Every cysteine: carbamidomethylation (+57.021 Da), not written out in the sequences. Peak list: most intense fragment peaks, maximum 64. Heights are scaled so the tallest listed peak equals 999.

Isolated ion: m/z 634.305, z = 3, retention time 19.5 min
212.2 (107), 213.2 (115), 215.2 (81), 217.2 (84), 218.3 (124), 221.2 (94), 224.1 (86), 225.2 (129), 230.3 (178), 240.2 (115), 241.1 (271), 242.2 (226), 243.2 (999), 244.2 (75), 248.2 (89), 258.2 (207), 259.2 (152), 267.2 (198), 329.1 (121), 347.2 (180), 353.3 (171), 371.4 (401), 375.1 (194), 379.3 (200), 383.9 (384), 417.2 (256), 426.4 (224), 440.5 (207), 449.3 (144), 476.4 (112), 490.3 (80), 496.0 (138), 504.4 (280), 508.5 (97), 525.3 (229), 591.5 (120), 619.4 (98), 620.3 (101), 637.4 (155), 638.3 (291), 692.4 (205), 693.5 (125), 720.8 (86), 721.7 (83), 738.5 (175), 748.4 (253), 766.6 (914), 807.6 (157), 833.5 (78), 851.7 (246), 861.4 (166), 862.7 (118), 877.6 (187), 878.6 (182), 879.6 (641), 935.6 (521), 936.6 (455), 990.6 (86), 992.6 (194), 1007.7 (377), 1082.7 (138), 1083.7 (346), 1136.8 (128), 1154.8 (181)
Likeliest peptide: NQYIDLM(ox)NQCRSSKK, 95%
PTMs: oxidation on M7 | Formula: C77H129N25O27S2 | Theoretical neutral mass: 1899.8931 Da | Explained intensity: 18% | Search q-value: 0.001 | Taxon: Homo sapiens | Order taken from the database: N1-Q2, Y3-M7, N8-R11, S12-K15
Peaks accounted for:
449.3 → y4
1007.7 → y8
504.4 → y8 2+
243.2 → b2 +NQ
258.2 → y2-NH3
215.2 → a2
225.2 → b2-H2O or y4 2+
748.4 → y12 2+ or y6-NH3

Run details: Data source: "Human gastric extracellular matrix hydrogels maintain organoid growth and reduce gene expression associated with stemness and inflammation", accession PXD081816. The biological source of the sample is Homo sapiens. The study develops a hydrogel from decellularized human gastric tissue (hgECM) as a growth matrix for human gastric organoids, comparing it with Matrigel. Proteomics profiled decellularized gastric tissue and matched hgECM hydrogels from three donors to define their composition. Recorded for this sample: clinical group: normal; extract: chloroform/methanol precipitated protein, tryptic digest. The protein sample was treated with trypsin for digestion. Spectra were acquired on Orbitrap Eclipse. MS2 resolution: low (0.5 m/z tolerance).